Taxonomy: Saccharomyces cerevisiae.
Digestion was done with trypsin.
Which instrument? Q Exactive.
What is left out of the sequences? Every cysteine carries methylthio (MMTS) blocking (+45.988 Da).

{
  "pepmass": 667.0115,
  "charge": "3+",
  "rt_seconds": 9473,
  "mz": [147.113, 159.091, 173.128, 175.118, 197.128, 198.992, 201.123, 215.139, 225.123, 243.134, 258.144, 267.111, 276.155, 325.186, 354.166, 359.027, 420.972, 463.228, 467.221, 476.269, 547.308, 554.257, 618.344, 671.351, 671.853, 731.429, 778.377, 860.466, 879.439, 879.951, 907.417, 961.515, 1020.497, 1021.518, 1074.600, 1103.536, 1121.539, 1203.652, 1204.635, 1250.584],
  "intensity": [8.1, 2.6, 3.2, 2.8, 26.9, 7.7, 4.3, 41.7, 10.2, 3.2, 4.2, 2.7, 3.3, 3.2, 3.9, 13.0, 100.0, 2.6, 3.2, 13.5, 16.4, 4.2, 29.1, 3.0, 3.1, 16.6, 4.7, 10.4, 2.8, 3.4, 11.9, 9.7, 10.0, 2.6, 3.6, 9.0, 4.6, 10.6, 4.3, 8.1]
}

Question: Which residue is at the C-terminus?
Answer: Lysine, written K.

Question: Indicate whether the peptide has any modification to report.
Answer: Yes. Modification(s): deamidation on Q17.

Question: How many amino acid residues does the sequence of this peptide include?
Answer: 18 residues.

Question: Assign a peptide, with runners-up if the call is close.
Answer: ELESSIHELTEIAASLQ(deam)K
Confidence in the match: 99%

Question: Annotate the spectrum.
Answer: y1 147.11; internal-SI-CO 173.13; internal-SI 201.12; a2 215.14; b2-H2O 225.12; b2 243.13; y2-H2O 258.14; internal-HE 267.11; y2 276.16; b3-H2O 354.17; internal-SIHE 467.22; y4 476.27; y5 547.31; y6 618.34; y7 731.43; b7-H2O 778.38; y8 860.47; b8-H2O 907.42; y9 961.52; b9-H2O 1020.50; y10 1074.60; b10-H2O 1121.54; y11 1203.65; b11-H2O 1250.58

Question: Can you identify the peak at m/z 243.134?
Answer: The peak at m/z 243.134 is assigned to b2, which represents the first 2 residues (EL), charge 1+.

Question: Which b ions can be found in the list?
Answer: b2.

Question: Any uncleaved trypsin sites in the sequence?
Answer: None were missed.